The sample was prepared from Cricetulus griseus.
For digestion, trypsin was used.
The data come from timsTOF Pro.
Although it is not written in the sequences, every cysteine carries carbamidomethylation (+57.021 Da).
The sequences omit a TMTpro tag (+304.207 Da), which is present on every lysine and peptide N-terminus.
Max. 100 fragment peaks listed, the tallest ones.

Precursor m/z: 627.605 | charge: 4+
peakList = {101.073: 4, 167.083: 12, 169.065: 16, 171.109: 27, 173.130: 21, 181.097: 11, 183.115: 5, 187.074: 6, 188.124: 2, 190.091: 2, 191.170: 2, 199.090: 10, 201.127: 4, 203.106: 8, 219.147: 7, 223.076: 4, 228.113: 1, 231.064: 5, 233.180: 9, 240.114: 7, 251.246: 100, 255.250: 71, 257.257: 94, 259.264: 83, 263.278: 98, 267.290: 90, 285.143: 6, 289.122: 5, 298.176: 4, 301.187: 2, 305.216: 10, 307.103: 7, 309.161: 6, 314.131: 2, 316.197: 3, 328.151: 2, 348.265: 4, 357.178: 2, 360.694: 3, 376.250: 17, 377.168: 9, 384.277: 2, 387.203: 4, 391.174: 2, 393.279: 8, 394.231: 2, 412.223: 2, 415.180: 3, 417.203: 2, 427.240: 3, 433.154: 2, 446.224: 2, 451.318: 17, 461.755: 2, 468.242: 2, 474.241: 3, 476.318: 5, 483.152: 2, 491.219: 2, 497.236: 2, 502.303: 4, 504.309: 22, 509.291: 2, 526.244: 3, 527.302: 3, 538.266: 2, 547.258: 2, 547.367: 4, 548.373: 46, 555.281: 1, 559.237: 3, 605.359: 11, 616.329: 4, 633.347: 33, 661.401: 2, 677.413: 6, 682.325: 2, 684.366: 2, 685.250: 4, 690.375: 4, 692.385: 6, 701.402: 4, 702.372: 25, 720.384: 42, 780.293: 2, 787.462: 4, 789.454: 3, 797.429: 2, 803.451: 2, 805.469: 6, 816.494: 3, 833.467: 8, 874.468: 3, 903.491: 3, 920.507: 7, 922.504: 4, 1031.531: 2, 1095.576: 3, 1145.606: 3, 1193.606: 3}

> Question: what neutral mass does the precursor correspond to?
2506.391 Da, i.e. (m/z − 1.00728) × 4.

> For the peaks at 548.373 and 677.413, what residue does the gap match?
The separation is 129.040, consistent with glutamate (E) at residue mass 129.043.

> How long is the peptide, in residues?
Peptide length = 18 residues.

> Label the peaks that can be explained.
298.18 → int. VPT
305.22 → whole tag
357.18 → int. VQE
376.25 → b_1+
394.23 → y_4-H2O++
451.32 → y_1+
476.32 → a_2+
504.31 → b_2+
548.37 → y_2+
605.36 → a_3+
616.33 → b_3-NH3+
633.35 → b_3+
677.41 → y_3+
692.39 → a_4+
702.37 → b_4-H2O+
720.38 → b_4+
787.46 → y_4-H2O+
805.47 → y_4+
833.47 → b_5+
920.51 → b_6+
1031.53 → b_7-H2O+
1193.61 → b_9+

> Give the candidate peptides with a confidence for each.
#1 AQESISEGSLVPTVQEPK, 0.99

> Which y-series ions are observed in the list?
y1, y2, y3 and y4.

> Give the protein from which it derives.
protein disulfide-isomerase (Tmx3, A0A9J7FHT2), residues 457 to 474; the same sequence is also encoded elsewhere (other genes: 2).

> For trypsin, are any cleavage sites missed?
Count: 0.

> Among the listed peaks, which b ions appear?
b1, b2, b3, b4, b5, b6 and b9.